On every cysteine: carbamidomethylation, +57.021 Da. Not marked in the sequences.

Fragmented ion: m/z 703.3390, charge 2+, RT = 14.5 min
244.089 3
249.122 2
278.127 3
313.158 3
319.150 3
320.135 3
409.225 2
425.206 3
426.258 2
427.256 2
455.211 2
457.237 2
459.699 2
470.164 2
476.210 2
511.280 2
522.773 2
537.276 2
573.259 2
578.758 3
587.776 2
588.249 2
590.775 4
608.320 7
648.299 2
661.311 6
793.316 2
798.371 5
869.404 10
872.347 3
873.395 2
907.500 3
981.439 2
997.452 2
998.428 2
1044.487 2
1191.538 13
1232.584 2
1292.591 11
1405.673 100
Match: ITGHQAHWGQDR, 99%
PTMs: none; Precursor mass error: -0.9 ppm; Explained intensity: 70%; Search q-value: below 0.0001; Species: Caulobacter vibrioides; Precursor neutral mass: 1404.663 Da; Order taken from the database: G3-H4, W8-R12
Fragment annotation: p = 1405.673, y10 = 1191.538, y11 = 1292.591, y7 = 869.404, b6 = 608.320, y5 = 661.311, y6 = 798.371, b5 = 537.276, y8 = 997.452, b4 = 409.225

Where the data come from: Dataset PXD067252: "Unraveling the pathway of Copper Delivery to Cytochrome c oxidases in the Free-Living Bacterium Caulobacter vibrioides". Material from Caulobacter vibrioides NA1000 was analysed. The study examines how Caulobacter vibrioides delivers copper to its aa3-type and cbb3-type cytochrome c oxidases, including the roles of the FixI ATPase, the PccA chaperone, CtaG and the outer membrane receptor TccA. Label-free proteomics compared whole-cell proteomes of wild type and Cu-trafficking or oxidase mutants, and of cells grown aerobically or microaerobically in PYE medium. Sample details: strain: NA1000; material: whole cells. Peptides were generated by digestion with trypsin. Mass spectrometer used: timsTOF Pro.